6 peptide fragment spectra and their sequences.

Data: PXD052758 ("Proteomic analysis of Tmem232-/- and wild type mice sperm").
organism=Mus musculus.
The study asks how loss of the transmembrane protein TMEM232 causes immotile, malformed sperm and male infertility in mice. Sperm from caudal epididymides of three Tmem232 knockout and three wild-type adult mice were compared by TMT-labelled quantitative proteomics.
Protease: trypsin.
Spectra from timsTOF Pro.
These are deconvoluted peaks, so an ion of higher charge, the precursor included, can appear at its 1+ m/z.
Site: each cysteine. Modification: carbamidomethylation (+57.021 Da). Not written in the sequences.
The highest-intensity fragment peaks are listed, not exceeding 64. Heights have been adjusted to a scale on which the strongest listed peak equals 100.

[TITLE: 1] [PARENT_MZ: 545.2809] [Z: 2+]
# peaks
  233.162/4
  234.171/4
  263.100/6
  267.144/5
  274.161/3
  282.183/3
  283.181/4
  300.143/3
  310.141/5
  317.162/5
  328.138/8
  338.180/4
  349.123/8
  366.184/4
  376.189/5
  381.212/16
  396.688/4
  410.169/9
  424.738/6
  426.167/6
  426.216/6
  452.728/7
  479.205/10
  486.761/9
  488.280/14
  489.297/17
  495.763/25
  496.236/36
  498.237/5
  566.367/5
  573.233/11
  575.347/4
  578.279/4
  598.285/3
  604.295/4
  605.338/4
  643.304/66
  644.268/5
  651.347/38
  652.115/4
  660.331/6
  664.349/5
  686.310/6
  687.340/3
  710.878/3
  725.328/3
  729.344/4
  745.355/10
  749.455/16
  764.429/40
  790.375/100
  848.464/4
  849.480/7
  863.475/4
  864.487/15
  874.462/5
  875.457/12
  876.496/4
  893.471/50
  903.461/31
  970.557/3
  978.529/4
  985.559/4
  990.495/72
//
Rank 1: VSIFFDYAK
Conf.: 99%
Peak labels:
m/z 790.375: y6
m/z 990.495: y8
m/z 643.304: y5
m/z 496.236: y4
m/z 903.461: y7
m/z 381.212: y3
m/z 573.233: int FFDY
m/z 479.205: y4-NH3
m/z 410.169: int FFD
m/z 263.100: int FD
m/z 426.167: int FDY
m/z 282.183: b3-H2O

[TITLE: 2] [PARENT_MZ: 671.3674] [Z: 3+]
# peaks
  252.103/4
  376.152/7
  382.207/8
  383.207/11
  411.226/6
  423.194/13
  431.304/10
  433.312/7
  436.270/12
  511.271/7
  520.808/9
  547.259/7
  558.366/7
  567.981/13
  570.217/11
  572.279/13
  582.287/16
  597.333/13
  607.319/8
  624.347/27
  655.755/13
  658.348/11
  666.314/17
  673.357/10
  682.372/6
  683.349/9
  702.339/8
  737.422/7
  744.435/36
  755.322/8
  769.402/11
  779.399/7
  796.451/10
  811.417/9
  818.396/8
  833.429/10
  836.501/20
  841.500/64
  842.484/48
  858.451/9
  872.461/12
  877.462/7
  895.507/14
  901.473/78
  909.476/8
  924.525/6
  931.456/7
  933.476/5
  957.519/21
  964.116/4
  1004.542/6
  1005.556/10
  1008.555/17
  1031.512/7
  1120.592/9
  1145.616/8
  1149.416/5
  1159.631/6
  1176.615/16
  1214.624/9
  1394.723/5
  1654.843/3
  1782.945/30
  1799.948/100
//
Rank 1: VIGGKPANVGDYPWQVAIK
Conf.: 90%
Peak labels:
m/z 1799.948: y17
m/z 841.500: y7
m/z 744.435: y6
m/z 1782.945: y17-NH3
m/z 836.501: b9
m/z 1008.555: b11
m/z 1176.615: y10
m/z 382.207: int PANV
m/z 511.271: int PWQV
m/z 779.399: y14²⁺
m/z 376.152: int DYP
m/z 737.422: b8
m/z 558.366: y5
m/z 1004.542: y8

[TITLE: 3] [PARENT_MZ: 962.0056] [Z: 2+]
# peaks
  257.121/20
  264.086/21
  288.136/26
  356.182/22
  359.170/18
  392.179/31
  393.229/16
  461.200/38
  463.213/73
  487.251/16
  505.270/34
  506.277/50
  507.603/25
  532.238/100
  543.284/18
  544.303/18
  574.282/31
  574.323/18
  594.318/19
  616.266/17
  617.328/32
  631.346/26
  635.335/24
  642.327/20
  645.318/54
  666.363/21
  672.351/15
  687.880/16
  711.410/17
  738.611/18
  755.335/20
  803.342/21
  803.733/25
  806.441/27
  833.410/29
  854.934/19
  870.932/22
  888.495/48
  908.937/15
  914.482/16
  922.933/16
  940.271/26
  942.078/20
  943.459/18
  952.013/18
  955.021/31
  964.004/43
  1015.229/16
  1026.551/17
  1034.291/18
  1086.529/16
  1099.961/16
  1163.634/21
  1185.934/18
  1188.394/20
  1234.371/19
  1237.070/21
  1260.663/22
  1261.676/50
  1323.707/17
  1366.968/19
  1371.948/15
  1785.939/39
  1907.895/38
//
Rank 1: DYIASLPFQVANVWATK
Conf.: 90%
Peak labels:
m/z 532.238: b5-H2O
m/z 463.213: b4
m/z 645.318: b6-H2O
m/z 888.495: y8
m/z 505.270: y4
m/z 392.179: b3
m/z 1260.663: y11
m/z 1163.634: y10
m/z 359.170: int WAT

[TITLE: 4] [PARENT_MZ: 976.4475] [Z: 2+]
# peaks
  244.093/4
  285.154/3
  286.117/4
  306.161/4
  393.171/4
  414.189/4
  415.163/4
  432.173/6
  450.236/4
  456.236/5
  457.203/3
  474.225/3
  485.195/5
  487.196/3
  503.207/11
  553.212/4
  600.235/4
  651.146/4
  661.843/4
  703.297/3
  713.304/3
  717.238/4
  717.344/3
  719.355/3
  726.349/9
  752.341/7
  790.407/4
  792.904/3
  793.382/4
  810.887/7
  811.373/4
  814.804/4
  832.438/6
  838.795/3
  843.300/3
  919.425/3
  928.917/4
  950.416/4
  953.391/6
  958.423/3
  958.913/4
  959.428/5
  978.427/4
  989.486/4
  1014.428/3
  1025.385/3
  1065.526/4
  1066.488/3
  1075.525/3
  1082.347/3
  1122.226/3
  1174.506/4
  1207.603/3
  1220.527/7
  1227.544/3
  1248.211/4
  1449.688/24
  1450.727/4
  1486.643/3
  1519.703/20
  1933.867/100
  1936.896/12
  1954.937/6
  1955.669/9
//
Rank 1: SSQEAPSAEAGFATADLSGR
Conf.: 90%
Peak labels:
m/z 1449.688: y15
m/z 503.207: b5
m/z 752.341: y16-NH3²⁺
m/z 432.173: b4
m/z 485.195: b5-H2O
m/z 790.407: y8
m/z 1065.526: y11
m/z 719.355: y7
m/z 958.423: b10

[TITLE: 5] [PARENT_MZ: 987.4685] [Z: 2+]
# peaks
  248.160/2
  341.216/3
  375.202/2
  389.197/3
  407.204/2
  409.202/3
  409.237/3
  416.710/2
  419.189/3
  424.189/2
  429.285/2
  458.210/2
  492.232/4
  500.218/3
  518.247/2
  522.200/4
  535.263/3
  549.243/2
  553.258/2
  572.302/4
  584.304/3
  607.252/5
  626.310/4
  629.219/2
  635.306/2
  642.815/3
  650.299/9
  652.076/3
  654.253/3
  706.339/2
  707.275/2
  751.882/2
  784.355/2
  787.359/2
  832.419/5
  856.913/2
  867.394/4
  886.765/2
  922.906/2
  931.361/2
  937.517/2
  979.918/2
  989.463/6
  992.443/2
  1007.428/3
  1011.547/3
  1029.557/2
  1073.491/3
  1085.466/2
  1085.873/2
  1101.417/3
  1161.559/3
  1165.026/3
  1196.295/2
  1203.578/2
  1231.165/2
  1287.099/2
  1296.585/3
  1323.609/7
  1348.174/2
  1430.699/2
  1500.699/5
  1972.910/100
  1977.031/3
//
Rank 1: GTVSEPLEDVDPYYYVK
Conf.: 90%
Peak labels:
m/z 832.419: y6
m/z 1500.699: y12
m/z 572.302: y4
m/z 409.237: y3
m/z 1161.559: y9
m/z 553.258: b6-H2O

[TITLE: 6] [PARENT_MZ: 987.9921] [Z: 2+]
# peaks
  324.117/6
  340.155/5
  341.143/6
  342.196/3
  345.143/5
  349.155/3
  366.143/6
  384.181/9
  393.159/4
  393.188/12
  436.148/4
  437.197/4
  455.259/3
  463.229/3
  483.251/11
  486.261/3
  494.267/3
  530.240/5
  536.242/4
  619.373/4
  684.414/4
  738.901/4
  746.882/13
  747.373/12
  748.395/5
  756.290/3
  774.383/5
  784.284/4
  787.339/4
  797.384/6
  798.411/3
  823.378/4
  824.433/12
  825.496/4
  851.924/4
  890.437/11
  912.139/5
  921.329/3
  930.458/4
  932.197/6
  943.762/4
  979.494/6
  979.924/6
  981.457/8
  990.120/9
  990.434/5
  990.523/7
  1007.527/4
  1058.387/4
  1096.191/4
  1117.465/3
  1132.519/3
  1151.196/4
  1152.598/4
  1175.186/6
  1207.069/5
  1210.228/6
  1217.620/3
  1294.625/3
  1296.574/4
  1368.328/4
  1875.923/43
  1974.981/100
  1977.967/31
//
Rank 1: VPQGTPPFAVGTMLADMSR
Conf.: 90%
Peak labels:
m/z 1974.981: precursor
m/z 1875.923: y18
m/z 746.882: y14²⁺
m/z 824.433: b8
m/z 393.188: y3
m/z 483.251: b5
m/z 981.457: y9
m/z 797.384: y15²⁺
m/z 979.494: precursor-NH3²⁺
m/z 823.378: y7
m/z 1152.598: b12
m/z 455.259: a5